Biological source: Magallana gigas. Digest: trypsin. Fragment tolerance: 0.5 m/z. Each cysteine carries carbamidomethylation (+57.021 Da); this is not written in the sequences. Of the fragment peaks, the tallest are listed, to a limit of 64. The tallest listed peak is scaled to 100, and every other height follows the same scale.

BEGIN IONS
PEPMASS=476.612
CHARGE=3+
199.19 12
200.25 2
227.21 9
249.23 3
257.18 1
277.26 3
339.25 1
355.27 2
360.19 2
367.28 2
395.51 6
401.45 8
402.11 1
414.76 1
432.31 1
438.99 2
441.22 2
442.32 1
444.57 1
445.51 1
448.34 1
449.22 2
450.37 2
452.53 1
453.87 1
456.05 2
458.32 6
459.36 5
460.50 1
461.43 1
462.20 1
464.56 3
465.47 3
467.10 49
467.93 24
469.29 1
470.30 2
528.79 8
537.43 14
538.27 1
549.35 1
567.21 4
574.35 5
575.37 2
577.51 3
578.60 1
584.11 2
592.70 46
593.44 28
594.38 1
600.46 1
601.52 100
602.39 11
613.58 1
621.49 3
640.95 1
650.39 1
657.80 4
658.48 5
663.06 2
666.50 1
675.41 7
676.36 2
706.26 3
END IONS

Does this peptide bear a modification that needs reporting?
None to report.

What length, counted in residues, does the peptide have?
The peptide has 13 residues.

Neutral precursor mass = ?
That works out to 1426.814 Da: (m/z − 1.00728) × 3.

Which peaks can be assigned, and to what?
y5 (574.35) | y10^2 (537.43) | y11^2 (601.52) | y12^2 (657.80) | b2 (227.21) | b3 (355.27) | b11^2 (577.51) | a2 (199.19) | y11-H2O^2 or y11-NH3^2 (592.70) | y5+i (575.37)

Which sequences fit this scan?
LIQQGSNIDAIKK (confidence 0.99)